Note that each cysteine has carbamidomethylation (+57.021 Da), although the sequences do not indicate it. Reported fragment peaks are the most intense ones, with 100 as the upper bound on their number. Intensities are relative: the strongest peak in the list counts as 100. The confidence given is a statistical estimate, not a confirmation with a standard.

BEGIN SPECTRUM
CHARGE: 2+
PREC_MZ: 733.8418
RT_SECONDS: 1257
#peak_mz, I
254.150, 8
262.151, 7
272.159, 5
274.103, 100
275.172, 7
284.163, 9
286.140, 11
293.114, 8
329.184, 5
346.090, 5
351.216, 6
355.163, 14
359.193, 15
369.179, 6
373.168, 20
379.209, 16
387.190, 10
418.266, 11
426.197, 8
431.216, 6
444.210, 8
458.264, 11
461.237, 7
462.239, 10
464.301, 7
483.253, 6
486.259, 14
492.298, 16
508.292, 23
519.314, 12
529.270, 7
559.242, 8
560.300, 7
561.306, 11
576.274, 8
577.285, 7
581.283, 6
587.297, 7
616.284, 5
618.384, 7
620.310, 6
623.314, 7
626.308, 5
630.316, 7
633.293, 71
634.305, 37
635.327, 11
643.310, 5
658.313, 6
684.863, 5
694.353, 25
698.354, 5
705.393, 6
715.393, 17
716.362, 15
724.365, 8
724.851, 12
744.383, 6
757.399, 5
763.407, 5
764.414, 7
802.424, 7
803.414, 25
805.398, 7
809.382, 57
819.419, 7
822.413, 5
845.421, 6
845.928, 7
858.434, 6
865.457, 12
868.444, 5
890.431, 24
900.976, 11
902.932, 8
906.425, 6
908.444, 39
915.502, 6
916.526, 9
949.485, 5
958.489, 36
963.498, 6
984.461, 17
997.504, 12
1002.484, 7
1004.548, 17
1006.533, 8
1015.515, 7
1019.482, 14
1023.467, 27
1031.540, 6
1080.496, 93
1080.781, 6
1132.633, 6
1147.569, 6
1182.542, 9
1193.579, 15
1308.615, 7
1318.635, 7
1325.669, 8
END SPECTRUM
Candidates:
1) TGDLGDVDADGYLR (confidence 0.99)
PTMs: none | Formula: C61H95N17O25 | Monoisotopic mass: 1465.6685 Da | Explained intensity: 38% | Observed mass: 1465.669 Da
Annotated peaks: 274.10 [b3]; 286.14 [internal-GDL]; 359.19 [a4]; 369.18 [b4-H2O]; 387.19 [b4]; 426.20 [b5-H2O]; 444.21 [b5]; 508.29 [y4]; 559.24 [b6]; 623.31 [y5]; 658.31 [b7]; 694.35 [y6]; 809.38 [y7]; 890.43 [y8-H2O]; 908.44 [y8]; 1023.47 [y9]; 1080.50 [y10]; 1193.58 [y11]; 1308.62 [y12]

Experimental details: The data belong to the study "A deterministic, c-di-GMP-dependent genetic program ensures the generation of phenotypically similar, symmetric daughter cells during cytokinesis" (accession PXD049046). Biological source: Myxococcus xanthus. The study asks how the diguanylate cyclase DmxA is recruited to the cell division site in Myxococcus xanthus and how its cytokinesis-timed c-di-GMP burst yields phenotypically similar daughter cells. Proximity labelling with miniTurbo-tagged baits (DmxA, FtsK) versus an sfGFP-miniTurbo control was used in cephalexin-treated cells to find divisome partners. Sample conditions: material: cells; treatment: biotin 100 µM and cephalexin 35 µg/ml; time: 4 h; medium: 1% CTT liquid medium; extract: streptavidin enrichment of biotinylated proteins, on-bead tryptic digest. Enzymatic digestion was performed using trypsin. Acquisition details: instrument Orbitrap Exploris 480, fragmentation HCD.